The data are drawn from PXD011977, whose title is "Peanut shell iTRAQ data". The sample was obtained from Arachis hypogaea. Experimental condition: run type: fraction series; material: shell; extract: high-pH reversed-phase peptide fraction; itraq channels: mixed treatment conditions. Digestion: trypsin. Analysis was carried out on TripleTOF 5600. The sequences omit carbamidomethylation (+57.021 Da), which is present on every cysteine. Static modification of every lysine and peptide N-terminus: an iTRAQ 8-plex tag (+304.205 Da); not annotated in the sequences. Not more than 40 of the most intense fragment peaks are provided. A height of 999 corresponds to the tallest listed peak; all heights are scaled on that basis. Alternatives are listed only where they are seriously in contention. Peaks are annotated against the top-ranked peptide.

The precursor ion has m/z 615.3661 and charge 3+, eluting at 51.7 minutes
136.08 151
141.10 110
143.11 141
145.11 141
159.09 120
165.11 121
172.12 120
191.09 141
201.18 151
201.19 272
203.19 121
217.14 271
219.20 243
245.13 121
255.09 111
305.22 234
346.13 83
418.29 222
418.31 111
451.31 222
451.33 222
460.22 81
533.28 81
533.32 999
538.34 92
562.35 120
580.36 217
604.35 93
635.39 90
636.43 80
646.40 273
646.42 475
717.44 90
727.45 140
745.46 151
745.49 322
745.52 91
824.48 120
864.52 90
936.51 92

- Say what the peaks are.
  418.29  b_1
451.31  y_1
533.32  b_2
562.35  y_2-18
580.36  y_2
646.42  b_3
727.45  b_4-18
745.49  b_4
824.48  y_4

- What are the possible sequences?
  LDLVFQPFEK - 0.99

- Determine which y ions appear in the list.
  y1, y2 and y4.